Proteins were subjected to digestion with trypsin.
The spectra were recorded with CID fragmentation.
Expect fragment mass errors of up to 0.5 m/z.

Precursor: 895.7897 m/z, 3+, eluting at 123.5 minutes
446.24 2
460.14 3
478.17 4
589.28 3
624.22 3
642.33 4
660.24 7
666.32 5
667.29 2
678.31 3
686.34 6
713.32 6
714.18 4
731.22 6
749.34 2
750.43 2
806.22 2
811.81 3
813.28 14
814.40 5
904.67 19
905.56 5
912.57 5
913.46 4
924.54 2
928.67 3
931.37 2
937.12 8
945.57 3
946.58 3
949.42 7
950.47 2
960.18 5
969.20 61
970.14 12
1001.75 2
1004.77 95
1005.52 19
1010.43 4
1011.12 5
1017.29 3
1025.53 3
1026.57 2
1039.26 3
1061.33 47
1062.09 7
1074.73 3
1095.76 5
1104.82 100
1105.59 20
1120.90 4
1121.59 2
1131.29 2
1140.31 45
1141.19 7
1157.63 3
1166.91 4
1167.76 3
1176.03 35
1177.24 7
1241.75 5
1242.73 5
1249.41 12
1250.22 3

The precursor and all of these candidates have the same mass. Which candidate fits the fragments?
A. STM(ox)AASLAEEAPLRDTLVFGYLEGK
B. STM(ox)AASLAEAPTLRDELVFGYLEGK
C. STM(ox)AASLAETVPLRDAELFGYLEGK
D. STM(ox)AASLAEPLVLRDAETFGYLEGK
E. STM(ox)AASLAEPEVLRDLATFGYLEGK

Candidate B.

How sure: very strong, 99%
Interpreted peaks:
y4: 446.24
b5-H2O: 460.14
b5: 478.17
b7-H2O: 660.24
y6: 666.32
y6 isotope: 667.29
b7: 678.31
y12++: 713.32
b8: 749.34
y7: 813.28
y7 isotope: 814.40
y16++: 904.67
y8: 912.57
b10-H2O: 931.37
b18++: 937.12
b10: 949.42
b10 isotope: 950.47
y17++: 969.20
y18++: 1004.77
y9: 1025.53
y9 isotope: 1026.57
y19++: 1061.33
y20++: 1104.82
y21++: 1140.31
y22++: 1176.03
b23++: 1241.75
y23++: 1249.41